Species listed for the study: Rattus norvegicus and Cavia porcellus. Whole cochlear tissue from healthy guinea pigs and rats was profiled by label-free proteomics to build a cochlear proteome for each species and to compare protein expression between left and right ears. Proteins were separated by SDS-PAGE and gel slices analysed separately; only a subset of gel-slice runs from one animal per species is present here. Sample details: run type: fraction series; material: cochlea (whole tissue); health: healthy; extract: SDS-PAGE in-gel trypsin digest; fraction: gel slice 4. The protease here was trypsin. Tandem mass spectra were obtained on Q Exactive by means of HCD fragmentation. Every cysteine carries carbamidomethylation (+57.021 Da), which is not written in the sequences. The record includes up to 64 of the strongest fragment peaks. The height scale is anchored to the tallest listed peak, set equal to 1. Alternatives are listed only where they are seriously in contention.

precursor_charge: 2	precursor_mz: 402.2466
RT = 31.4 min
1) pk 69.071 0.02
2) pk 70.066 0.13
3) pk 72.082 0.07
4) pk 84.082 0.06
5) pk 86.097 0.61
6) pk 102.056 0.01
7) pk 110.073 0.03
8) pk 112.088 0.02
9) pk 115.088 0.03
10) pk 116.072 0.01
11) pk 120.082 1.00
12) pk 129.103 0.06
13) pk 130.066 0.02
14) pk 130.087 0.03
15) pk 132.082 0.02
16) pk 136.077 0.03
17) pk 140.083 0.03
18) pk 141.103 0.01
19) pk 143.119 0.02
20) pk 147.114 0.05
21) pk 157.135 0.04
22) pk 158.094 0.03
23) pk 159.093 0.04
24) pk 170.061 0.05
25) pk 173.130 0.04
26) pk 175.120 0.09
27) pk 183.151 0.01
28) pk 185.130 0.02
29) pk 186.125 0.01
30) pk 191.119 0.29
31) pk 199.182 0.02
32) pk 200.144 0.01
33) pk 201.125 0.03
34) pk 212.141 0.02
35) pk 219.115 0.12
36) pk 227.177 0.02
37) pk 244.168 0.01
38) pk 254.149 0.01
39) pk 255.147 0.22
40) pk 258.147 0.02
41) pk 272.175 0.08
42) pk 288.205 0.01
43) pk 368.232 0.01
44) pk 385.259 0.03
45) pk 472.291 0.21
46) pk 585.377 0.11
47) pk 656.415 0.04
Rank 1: FAISLPR 0.99
Modifications: none
Molecular formula: C38H62N10O9
Mass error: +10.6 ppm
Measured neutral mass: 802.479 Da
Order not shown by the fragments: none
Peaks accounted for: 175.120 is y1, 272.175 is y2, 385.259 is y3, 472.291 is y4, 585.377 is y5, 656.415 is y6, 219.115 is b2, 158.094 is y1-NH3, 255.147 is y2-NH3, 368.232 is y3-NH3, 191.119 is a2, 157.135 is internal AI-CO, 173.130 is internal IS-CO, 185.130 is internal AI, 201.125 is internal IS, 70.066 is immonium P, 86.097 is immonium L/I, 112.088 is immonium R-NH3, 120.082 is immonium F